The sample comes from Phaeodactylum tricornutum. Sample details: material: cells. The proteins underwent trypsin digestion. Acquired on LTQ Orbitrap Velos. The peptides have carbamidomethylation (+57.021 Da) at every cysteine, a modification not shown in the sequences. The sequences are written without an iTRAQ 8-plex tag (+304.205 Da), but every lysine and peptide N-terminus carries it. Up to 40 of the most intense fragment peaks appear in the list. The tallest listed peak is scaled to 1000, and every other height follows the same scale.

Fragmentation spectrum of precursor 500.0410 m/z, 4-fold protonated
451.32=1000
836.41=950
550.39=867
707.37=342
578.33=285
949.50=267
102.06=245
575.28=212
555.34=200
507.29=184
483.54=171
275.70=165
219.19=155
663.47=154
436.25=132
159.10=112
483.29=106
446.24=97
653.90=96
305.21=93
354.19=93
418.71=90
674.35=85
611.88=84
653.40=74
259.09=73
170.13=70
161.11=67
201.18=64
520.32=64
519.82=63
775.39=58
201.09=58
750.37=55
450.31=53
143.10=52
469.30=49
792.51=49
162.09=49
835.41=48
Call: AKETALTVQ[Deamidated]AEAR (probable)
Modified residues: deamidation on Q9 | Mass error: -3.3 ppm | Intensity explained: 20% | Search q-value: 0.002 | Neutral mass: 1996.135 Da | Order not shown by the fragments: A1-E3, A10-R13
What each peak is:
- 102.06: imm E
- 305.21: whole tag
- 446.24: y4
- 469.30: b3^2
- 519.82: b4^2
- 520.32: b4^2 M+1
- 555.34: b5^2
- 575.28: y5
- 611.88: b6^2
- 653.40: b7-H2O^2
- 653.90: b7-H2O^2 M+1
- 674.35: y6
- 775.39: y7